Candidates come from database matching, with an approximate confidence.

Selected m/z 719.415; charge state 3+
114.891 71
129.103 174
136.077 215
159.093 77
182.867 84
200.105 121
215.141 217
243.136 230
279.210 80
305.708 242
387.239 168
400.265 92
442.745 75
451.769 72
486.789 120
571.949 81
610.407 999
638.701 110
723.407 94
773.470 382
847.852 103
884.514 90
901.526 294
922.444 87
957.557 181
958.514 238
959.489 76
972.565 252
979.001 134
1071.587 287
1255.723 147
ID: LELDKLMDLLAQYPLKPR
Assignment confidence: 90%
Other contenders: nothing close
Mods: none
From protein: Probable dual-specificity RNA methyltransferase RlmN (rlmN, A0A4V0YQC0)
Neutral mass: 2155.223 Da
Fragment assignments:
* 136.08 = Y immonium
* 200.11 = internal AQ
* 215.14 = a2
* 243.14 = b2
* 305.71 = y5^2
* 387.24 = y6^2
* 400.27 = y3
* 486.79 = y8^2
* 610.41 = y5
* 638.70 = y16^3
* 773.47 = y6
* 884.51 = y7-NH3
* 901.53 = y7
* 957.56 = y16^2
* 958.51 = b8
* 972.57 = y8
* 1071.59 = b9
* 1255.72 = b11

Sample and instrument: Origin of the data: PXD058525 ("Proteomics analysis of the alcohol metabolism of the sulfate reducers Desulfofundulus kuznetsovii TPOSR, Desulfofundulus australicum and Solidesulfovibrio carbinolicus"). Recorded for this sample: material: cells; genotype: wild type; treatment: electron donor: ethanol; dose: 20 mM; medium: sulfate basal medium with cobalt and vitamin B12; time: mid-exponential phase. The digestion used trypsin. Fragmentation by HCD; spectra measured on Orbitrap Exploris 480.